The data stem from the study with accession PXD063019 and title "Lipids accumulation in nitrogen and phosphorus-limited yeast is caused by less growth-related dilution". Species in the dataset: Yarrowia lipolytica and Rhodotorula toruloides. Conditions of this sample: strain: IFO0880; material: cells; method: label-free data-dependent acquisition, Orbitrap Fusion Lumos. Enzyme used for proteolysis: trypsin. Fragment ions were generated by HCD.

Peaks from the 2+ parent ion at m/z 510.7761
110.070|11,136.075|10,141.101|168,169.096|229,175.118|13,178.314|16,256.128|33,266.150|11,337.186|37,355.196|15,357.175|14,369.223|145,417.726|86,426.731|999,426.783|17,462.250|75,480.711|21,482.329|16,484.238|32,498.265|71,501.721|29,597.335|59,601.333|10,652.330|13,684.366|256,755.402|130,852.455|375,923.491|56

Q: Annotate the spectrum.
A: a2 = 141.101; b2 = 169.096; y1 = 175.118; internal-PAS = 256.128; b3 = 266.150; b4 = 337.186; internal-PASV = 355.196; y3 = 369.223; y8-H2O 2+ = 417.726; y8 2+ = 426.731; y9 2+ = 462.250; internal-PASVE = 484.238; y4 = 498.265; y5 = 597.335; b7 = 652.330; y6 = 684.366; y7 = 755.402; y8 = 852.455; y9 = 923.491

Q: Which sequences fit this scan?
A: PAPASVEPPR 0.99

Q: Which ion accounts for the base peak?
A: The ion y8 2+ gives the peak at m/z 426.731; it corresponds to the last 8 residues (PASVEPPR), charge 2+.

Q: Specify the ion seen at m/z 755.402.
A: The ion y7 accounts for m/z 755.402: the last 7 residues (ASVEPPR), charge 1+.

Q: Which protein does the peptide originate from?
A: FGENESH: predicted gene_6.413 protein (FGENESH: predicted gene_6.413, A0A0K3CGG2, Rhodotorula toruloides), residues 600 to 609; the same sequence is also encoded elsewhere (other genes: 3).

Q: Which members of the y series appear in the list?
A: y1, y3, y4, y5, y6, y7, y8 and y9.